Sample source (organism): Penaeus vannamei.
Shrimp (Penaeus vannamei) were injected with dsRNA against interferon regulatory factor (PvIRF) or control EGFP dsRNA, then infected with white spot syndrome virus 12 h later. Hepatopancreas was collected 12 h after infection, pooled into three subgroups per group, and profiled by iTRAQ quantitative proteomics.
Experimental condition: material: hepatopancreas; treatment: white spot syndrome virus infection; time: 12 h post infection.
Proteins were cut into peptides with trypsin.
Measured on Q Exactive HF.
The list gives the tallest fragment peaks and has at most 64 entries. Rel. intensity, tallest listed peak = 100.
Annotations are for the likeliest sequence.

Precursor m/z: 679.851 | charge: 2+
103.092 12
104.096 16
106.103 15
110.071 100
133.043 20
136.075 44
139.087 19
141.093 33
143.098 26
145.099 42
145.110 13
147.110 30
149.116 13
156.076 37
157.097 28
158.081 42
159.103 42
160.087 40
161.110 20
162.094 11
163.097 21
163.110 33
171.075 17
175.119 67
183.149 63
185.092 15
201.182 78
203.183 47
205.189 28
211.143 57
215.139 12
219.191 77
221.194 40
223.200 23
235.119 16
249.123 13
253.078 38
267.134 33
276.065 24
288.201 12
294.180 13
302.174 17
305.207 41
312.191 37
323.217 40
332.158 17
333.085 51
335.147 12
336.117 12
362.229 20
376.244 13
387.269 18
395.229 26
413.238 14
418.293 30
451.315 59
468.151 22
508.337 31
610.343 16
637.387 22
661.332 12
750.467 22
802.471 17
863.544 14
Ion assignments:
mz,ion
451.32,y1
508.34,y2
637.39,y3
750.47,y4
863.54,y5
276.07,b2
333.09,b3
133.04,a1
136.08,imm(Y)
Best match: C[+57.0215]DGYLLEGK[+304.2054]
Conf.: highly likely
Mods: carbamidomethylation on C1 and an iTRAQ 8-plex tag on K9; Elemental formula: C52[13C]7H95N14[15N]O19S; Backbone bonds with an ion: 7 of 8; Protein: 40S ribosomal protein S8 (C7M84_021832, A0A3R7Q994); Residues: 185-193